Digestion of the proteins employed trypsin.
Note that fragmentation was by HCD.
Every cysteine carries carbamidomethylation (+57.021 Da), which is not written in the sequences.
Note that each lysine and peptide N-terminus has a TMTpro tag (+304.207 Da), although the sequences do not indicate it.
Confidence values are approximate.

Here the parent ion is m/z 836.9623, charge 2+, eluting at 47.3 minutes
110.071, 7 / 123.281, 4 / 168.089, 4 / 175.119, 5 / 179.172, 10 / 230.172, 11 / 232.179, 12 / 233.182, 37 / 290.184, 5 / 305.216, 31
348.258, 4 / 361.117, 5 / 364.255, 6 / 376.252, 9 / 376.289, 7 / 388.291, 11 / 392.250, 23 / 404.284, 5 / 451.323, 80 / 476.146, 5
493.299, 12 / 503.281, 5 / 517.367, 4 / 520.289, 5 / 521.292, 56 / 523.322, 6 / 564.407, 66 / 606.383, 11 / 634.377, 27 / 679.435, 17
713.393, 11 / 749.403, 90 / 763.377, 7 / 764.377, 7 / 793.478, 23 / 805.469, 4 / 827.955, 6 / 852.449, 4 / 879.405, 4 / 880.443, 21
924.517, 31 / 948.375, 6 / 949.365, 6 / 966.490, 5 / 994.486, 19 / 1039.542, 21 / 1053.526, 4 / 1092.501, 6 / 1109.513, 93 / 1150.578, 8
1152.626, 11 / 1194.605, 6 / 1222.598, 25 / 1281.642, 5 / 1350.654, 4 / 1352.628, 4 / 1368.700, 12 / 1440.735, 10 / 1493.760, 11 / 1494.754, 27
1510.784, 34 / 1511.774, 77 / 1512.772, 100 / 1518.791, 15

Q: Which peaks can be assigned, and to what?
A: intact tag at 305.216, int. DMN at 361.117, a1 at 364.255, b1 at 392.250, y1 at 451.323, int. DMND at 476.146, a2 at 493.299, b2-H2O at 503.281, b2 at 521.292, y2 at 564.407, a3 at 606.383, b3 at 634.377, y3 at 679.435, b4 at 749.403, y4 at 793.478, parent-H2O++ at 827.955, a5 at 852.449, b5 at 880.443, y5 at 924.517, a6 at 966.490, b6 at 994.486, y6 at 1039.542, b7 at 1109.513, y7 at 1152.626, a8 at 1194.605, b8 at 1222.598

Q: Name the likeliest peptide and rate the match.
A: SEIDMNDIK - good